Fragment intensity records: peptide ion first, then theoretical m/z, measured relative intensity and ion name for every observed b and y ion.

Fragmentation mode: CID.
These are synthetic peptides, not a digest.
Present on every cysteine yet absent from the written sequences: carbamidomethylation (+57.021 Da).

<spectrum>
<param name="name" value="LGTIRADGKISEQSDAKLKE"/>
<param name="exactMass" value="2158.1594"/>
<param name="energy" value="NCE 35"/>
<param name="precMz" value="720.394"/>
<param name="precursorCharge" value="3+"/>
<masses>1642.8395 1571.8024 1456.7754 1432.7642 1369.7434 1247.6478 1241.6848 1134.5637 1112.6422 1047.5317 1025.6102 1023.5449 1006.5604 942.5129 918.4891 912.5261 887.9683 885.9709 821.9234 809.9178 790.4305 786.4048 784.4312 774.3992 727.4097 703.3985 688.3750 685.3754 624.3275 621.3461 612.3828 588.3715 567.7855 556.8248 541.3456 524.2695 517.3344 513.3087 459.7482 456.7667 392.7192 389.2395 385.2445 364.2085 352.2029 276.1554 272.1605 271.1765 259.1708</masses>
<heights>2 7 2 1 12 42 28 257 29 86 116 39 196 999 149 318 43 790 117 42 289 715 106 39 451 260 226 180 152 191 153 335 59 116 103 47 74 369 40 66 5 92 13 6 12 114 15 7 39</heights>
<assignment>"b16" "b15" "b14" "y13" "b13" "y11" "b12" "y10" "b11" "y9" "b10" "y19²⁺" "b19²⁺" "b18²⁺" "y8" "b9" "y16²⁺" "b17²⁺" "b16²⁺" "y15²⁺" "y7" "b15²⁺" "b8" "y14²⁺" "b7" "y6" "y12²⁺" "b13²⁺" "y11²⁺" "b12²⁺" "b6" "y5" "y10²⁺" "b11²⁺" "b5" "y9²⁺" "y4" "b10²⁺" "y8²⁺" "b9²⁺" "b8²⁺" "y3" "b4" "b7²⁺" "y6²⁺" "y2" "b3" "b5²⁺" "y4²⁺"</assignment>
</spectrum>

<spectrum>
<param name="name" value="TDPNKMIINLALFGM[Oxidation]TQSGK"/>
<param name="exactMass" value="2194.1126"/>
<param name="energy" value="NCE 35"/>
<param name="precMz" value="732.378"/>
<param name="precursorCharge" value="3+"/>
<masses>1471.7977 1324.7294 1282.6460 1211.6453 1168.6030 1140.6082 1055.5190 1047.5398 1027.5240 1025.0109 996.5001 990.0262 984.4819 952.9841 941.4999 913.4811 888.9548 871.3978 838.4310 800.3971 764.9133 736.4025 724.3294 698.3687 667.3079 662.8683 641.8267 606.3263 584.8052 570.8077 556.2725 528.2631 520.2725 514.2657 492.7446 457.2442 436.2025 428.1776 419.2249 344.1602 314.1347 291.1663 278.6399 217.0819</masses>
<heights>8 36 4 97 8 19 75 44 58 93 253 107 271 669 19 81 391 413 288 72 123 36 613 145 179 999 60 377 28 103 57 51 213 77 92 21 59 39 89 17 19 151 9 7</heights>
<assignment>"b13" "b12" "y12" "b11" "y11" "b10" "y10" "y19²⁺" "b9" "b19²⁺" "b18²⁺" "y18²⁺" "y9" "b17²⁺" "y17²⁺" "b8" "b16²⁺" "y8" "b15²⁺" "b7" "b14²⁺" "b13²⁺" "y7" "y13²⁺" "y6" "b12²⁺" "y12²⁺" "b11²⁺" "y11²⁺" "b10²⁺" "b5" "y10²⁺" "y5" "b9²⁺" "y9²⁺" "b8²⁺" "y8²⁺" "b4" "y4" "b6²⁺" "b3" "y3" "b5²⁺" "b2"</assignment>
</spectrum>

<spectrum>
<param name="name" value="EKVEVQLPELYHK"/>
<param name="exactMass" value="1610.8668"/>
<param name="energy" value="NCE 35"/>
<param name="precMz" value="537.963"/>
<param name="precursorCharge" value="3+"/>
<masses>1328.7096 1255.6681 1165.6464 1126.6255 1052.5623 1027.5571 899.4985 826.4669 786.4145 733.3879 713.3828 689.3617 677.8719 664.8585 628.3377 585.3243 583.3268 563.8164 560.3191 526.7848 514.2822 486.2558 462.2635 450.2529 447.2350 413.7371 393.7109 357.2133 357.1951 345.1845 293.1658 284.1717 280.6632 258.1448 224.1212 179.1103</masses>
<heights>1 1 1 2 5 7 95 76 999 71 93 64 500 4 72 22 4 108 72 74 49 11 6 149 54 47 612 47 47 1 2 25 11 11 4 1</heights>
<assignment>"b11" "y10" "b10" "y9" "b9" "y8" "y7" "b7" "y6" "b12²⁺" "b6" "y5" "y11²⁺" "b11²⁺" "y10²⁺" "b5" "b10²⁺" "y9²⁺" "y4" "b9²⁺" "y8²⁺" "b4" "b8²⁺" "y7²⁺" "y3" "b7²⁺" "y6²⁺" "b3" "b6²⁺" "y5²⁺" "b5²⁺" "y2" "y4²⁺" "b2" "y3²⁺" "b3²⁺"</assignment>
</spectrum>